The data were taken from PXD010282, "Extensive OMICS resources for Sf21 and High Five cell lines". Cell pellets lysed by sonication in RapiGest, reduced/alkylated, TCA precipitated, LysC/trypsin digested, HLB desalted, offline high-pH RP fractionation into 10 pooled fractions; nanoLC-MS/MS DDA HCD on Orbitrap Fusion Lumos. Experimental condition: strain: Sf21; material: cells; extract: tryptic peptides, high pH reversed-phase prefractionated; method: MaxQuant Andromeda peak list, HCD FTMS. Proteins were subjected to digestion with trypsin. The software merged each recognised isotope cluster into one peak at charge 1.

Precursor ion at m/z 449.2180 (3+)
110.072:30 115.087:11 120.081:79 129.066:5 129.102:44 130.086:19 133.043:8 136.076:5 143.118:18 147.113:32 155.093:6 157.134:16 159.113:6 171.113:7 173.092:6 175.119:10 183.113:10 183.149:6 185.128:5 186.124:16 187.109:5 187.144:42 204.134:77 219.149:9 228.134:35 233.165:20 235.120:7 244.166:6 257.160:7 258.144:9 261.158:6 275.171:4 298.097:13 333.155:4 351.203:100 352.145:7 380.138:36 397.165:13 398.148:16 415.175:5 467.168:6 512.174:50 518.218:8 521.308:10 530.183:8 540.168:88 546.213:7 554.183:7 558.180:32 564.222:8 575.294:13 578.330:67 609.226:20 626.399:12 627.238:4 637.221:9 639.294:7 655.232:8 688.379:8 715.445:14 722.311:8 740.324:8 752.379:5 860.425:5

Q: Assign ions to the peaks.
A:
| m/z | ion |
|---|---|
| 110.072 | H immonium |
| 120.081 | F immonium |
| 129.066 | internal GA |
| 129.102 | y1-H2O |
| 130.086 | y1-NH3 |
| 133.043 | C(cam) immonium |
| 143.118 | internal LG-CO |
| 147.113 | y1 |
| 171.113 | internal LG |
| 186.124 | y2-H2O |
| 187.109 | y2-NH3 |
| 204.134 | y2 |
| 228.134 | internal GAV |
| 261.158 | y5²⁺ |
| 298.097 | internal HC[+57.0215] |
| 351.203 | y3 |
| 380.138 | b3-H2O |
| 398.148 | b3 |
| 521.308 | y5 |
| 530.183 | a4 |
| 540.168 | b4-H2O |
| 558.180 | b4 |
| 578.330 | y6 |
| 627.238 | a5 |
| 637.221 | b5-H2O |
| 655.232 | b5 |

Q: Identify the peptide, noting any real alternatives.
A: EMHC[+57.0215]PLGAVFGK (prob. 99%)

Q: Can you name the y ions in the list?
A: y1, y2, y3, y5 and y6.

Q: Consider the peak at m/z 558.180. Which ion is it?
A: Identity of m/z 558.180: b4 - the first 4 residues (EMHC), charge 1+.